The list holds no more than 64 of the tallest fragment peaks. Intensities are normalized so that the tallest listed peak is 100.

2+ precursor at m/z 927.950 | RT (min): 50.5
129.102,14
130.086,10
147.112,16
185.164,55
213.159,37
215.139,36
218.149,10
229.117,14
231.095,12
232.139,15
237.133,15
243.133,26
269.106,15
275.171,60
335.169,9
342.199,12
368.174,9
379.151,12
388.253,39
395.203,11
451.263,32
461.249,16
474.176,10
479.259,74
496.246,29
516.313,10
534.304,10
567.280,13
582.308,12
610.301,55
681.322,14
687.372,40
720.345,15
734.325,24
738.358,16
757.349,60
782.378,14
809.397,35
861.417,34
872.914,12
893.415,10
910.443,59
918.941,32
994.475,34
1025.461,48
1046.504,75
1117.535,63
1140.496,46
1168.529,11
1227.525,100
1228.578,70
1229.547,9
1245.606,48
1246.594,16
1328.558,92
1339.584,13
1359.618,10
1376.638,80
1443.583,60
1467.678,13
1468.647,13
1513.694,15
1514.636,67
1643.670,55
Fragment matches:
147.112 → y1 +K
218.149 → y2 +A
275.171 → y3 +G
388.253 → y4 +I
516.313 → y5 +Q
687.372 → y7 +GN
861.417 → y8 +C[+71.0371]
1046.504 → y10 +GQ
1117.535 → y11 +A
1245.606 → y12 +Q
1376.638 → y13 +M
1513.694 → y14 +H
757.349 → y14++
243.133 → b2 +EI
342.199 → b3 +V
479.259 → b4 +H
610.301 → b5 +M
738.358 → b6 +Q
809.397 → b7 +A
994.475 → b9 +GQ
1168.529 → b10 +C[+71.0371]
1339.584 → b12 +GN
734.325 → b13++ +Q
129.102 → y1-H2O
130.086 → y1-NH3
1228.578 → y12-NH3
1359.618 → y13-NH3
461.249 → b4-H2O
720.345 → b6-H2O
215.139 → a2
451.263 → a4
582.308 → a5
918.941 → prec-H2O++
185.164 → internal IV-CO
213.159 → internal IV
237.133 → internal VH
269.106 → internal HM
368.174 → internal VHM
474.176 → internal QC[+71.0371]GN
Putative peptide: EIVHMQAGQC[+71.0371]GNQIGAK
Probability correct: 90%
Mods: propionamide on C10
Formula: C76H127N25O25S2
Monoisotopic mass: 1853.8876 Da
Matched intensity: 62%
Cleavages seen: 13 of 16
Precursor neutral mass: 1853.885 Da
Stretches of unproven order: E1-I2, G8-Q9, G11-N12

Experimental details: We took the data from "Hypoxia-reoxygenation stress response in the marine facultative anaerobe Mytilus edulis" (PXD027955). The sample was obtained from Mytilus edulis. The digest was prepared with trypsin. MS/MS acquired on Q Exactive.